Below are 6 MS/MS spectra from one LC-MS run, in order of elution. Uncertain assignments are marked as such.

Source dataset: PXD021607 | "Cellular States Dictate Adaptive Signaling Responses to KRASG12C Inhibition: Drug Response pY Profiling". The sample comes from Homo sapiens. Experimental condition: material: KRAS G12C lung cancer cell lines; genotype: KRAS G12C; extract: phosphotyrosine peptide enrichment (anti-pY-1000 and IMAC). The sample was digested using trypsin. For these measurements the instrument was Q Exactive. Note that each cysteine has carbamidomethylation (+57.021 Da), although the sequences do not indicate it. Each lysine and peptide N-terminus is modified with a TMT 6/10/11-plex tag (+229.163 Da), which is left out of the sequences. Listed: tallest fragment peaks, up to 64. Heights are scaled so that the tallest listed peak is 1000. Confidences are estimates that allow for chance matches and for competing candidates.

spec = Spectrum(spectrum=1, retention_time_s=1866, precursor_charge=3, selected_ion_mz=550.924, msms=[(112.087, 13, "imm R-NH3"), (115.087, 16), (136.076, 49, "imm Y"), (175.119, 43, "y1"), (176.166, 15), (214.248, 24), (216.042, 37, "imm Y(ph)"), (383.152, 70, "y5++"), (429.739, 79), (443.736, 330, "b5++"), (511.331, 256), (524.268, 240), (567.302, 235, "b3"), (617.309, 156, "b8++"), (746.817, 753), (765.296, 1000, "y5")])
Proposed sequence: SYSYRPYSY[+79.9663]R
P(correct): 75%
Not ruled out: SYSYRPY[+79.9663]SYR 15%
Precursor neutral mass: 1649.750 Da

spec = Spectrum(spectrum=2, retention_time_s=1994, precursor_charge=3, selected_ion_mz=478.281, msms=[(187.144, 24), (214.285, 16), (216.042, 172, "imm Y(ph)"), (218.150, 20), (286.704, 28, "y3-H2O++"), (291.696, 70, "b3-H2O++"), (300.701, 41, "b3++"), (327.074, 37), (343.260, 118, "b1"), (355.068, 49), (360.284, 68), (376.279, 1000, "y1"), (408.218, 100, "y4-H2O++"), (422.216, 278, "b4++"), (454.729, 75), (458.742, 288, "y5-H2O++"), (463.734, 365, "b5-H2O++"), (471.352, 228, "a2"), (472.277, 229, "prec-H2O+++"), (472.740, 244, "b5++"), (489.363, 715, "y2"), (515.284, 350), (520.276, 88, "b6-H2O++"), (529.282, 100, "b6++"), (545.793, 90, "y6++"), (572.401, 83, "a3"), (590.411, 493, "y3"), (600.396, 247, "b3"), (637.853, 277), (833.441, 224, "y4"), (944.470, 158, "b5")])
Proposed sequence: LRTY[+79.9663]TLK
P(correct): 80%
Precursor neutral mass: 1431.821 Da

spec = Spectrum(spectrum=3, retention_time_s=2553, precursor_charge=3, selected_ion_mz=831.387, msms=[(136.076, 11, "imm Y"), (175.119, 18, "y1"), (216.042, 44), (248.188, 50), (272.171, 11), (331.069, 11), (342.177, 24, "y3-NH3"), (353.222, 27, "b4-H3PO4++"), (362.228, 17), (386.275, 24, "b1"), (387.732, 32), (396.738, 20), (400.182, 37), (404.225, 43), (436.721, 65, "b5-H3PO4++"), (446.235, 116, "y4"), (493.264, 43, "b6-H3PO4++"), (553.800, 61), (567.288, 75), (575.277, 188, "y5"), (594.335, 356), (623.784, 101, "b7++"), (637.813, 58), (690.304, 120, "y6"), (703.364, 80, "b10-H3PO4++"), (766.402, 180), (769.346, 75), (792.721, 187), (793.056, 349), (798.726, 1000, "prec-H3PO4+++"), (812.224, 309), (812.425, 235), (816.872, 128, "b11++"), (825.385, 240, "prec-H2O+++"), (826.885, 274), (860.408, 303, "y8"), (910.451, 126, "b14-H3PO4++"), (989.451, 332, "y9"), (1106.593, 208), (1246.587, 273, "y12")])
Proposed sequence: RIS[+79.9663]HS[+79.9663]LYSGIEGLDESPSR
P(correct): 80%
Not ruled out: RISHS[+79.9663]LY[+79.9663]SGIEGLDESPSR 10%; RIS[+79.9663]HSLY[+79.9663]SGIEGLDESPSR 5%
Precursor neutral mass: 2491.139 Da

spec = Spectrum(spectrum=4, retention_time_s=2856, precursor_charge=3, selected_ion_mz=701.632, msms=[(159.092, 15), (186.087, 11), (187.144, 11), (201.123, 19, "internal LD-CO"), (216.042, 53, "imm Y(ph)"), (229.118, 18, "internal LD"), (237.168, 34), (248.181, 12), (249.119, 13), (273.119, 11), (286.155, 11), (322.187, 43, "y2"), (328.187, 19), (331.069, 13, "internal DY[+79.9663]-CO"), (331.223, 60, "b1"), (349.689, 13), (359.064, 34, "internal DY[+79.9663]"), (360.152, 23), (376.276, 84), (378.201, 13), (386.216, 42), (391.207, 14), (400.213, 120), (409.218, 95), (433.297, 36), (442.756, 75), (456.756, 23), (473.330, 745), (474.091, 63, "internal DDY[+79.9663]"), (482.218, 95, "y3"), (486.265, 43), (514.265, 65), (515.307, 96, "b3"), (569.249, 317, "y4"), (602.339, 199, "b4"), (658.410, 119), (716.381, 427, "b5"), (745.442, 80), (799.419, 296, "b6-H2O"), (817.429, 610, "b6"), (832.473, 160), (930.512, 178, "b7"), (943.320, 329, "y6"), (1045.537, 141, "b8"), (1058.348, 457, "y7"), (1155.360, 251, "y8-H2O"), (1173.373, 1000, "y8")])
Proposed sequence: TPSSNTLDDY[+79.9663]MSCFR
P(correct): 99%
Formula: C82[13C]4H133N21[15N]O33PS2; Backbone bonds with an ion: 11 of 14; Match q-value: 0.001; Precursor neutral mass: 2101.874 Da

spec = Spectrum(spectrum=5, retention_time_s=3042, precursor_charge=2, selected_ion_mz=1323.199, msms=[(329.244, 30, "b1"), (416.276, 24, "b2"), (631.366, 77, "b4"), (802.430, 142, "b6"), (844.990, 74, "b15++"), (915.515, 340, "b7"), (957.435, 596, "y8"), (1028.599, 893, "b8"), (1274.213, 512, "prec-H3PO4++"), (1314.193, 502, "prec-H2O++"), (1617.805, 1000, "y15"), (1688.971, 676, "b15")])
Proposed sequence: VSSQGNLIPARPAPAPPLY[+79.9663]SSLT
P(correct): 85%
Formula: C113[13C]4H191N29[15N]O37P; Backbone bonds with an ion: 7 of 22; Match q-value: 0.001; Precursor neutral mass: 2644.383 Da

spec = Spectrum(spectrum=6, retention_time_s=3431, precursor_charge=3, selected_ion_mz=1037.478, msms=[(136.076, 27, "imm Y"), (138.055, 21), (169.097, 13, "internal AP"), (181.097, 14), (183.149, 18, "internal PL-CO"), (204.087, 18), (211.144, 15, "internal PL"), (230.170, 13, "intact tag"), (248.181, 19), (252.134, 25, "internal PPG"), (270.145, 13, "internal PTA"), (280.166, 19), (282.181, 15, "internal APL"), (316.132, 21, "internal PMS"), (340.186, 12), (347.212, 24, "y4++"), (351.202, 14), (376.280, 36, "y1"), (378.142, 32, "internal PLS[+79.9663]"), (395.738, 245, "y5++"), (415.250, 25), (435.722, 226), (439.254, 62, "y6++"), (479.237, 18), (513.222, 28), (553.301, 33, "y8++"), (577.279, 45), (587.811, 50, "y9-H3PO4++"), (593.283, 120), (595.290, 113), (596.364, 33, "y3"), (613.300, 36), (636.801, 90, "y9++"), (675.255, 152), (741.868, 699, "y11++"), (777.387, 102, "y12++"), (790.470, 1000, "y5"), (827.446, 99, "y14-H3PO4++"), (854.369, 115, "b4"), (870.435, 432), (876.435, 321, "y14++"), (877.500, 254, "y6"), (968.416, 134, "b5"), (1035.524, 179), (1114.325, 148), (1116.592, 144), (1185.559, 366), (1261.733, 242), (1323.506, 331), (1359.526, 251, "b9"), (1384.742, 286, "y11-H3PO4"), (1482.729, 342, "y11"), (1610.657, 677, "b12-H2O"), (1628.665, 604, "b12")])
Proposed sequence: Y[+79.9663]AYFNGCSSPTAPLS[+79.9663]PMSPPGYK
P(correct): 60%
Not ruled out: Y[+79.9663]AYFNGCSSPTAPLSPMS[+79.9663]PPGYK 20%
Precursor neutral mass: 3109.412 Da